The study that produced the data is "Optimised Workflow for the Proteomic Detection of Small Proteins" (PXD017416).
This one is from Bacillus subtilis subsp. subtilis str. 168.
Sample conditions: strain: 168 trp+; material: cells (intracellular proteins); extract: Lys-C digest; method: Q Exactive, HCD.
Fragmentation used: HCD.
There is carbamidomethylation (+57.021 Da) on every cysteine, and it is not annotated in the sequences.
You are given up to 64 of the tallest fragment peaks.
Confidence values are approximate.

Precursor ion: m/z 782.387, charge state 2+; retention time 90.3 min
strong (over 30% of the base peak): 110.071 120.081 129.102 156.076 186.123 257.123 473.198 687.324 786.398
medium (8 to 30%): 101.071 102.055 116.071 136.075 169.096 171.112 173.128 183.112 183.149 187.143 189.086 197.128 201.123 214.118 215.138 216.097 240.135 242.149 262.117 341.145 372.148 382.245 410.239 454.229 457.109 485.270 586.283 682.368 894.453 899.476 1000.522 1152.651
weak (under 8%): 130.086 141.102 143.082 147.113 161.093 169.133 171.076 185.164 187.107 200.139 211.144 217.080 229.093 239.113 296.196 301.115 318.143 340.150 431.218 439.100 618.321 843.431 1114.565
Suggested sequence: STFNNTIVTITDTH (99%)
Modified residues: none
Elemental formula: C67H106N18O25
Calculated mass: 1562.7577 Da
Backbone bonds with an ion: 11 of 13
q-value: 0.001
Protein: Small ribosomal subunit protein uS11 (rpsK, P04969)
Species: Bacillus subtilis
What each peak is:
y1: 156.076
y2: 257.123
y3: 372.148
y4: 473.198
y5: 586.283
y6: 687.324
y7: 786.398
y8: 899.476
y9: 1000.522
y10: 1114.565
b2: 189.086
y2-H2O: 239.113
b2-H2O: 171.076
b3-H2O: 318.143
a2: 161.093
internal VT-CO: 173.128
internal VT-H2O: 183.112
internal TI-CO: 187.143
internal TI-H2O: 197.128
internal VT: 201.123
internal TI: 215.138
internal NT: 216.097
internal TD: 217.080
internal NN: 229.093
internal FN: 262.117
immonium H: 110.071
immonium F: 120.081